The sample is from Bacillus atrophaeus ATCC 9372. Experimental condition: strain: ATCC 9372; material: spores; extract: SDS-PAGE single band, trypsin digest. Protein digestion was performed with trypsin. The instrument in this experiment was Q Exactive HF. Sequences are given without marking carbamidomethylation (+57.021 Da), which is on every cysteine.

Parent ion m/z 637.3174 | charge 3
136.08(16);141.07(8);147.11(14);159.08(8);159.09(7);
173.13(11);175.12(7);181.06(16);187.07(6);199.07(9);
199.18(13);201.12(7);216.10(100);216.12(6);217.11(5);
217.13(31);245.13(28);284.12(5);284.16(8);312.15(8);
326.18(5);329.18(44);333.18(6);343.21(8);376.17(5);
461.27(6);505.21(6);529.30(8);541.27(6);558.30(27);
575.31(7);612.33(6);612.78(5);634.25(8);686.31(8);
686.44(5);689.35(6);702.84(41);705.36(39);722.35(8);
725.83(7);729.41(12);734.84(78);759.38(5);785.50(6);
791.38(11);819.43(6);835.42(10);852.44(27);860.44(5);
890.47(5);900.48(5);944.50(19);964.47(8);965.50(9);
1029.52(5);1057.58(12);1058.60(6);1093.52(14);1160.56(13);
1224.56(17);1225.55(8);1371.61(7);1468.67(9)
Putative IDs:
1) SQLIPFMEELM[+15.9949]NKGEK (very strong, 99%)
Modified residues: oxidation on M11; Chemical formula: C83H136N20O27S2; Theoretical neutral mass: 1908.9325 Da; Precursor mass error: -1.1 ppm; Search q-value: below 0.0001; Protein match: UTP--glucose-1-phosphate uridylyltransferase (BATR1942_15735, A0ABM5M1Q4); Residues: 277-292; Taxon: Bacillus atrophaeus
Identified fragments: {"y1+ +K": 147.11, "y3+ +GE": 333.18, "y4+ +K": 461.27, "y5+ +N": 575.31, "y6+ +M[+15.9949]": 722.35, "y7+ +L": 835.42, "y8+ +E": 964.47, "y9+ +E": 1093.52, "y10+ +M": 1224.56, "y10++": 612.78, "y11+ +F": 1371.61, "y11++": 686.31, "y12+ +P": 1468.67, "y12++": 734.84, "y13++ +I": 791.38, "b2+ +SQ": 216.10, "b3+ +L": 329.18, "y8-CH4SO+": 900.48, "y9-CH4SO+": 1029.52, "y10-CH4SO+": 1160.56, "y12-CH4SO++": 702.84, "y12-H2O++": 725.83, "y13-CH4SO++": 759.38, "b2-NH3+": 199.07, "b3-NH3+": 312.15, "int(GE-CO)": 159.08, "int(GE)": 187.07, "int(PF-CO)": 217.13, "int(PF)": 245.13, "int(PFM)": 376.17, "int(PFME)": 505.21, "int(PFMEE)": 634.25}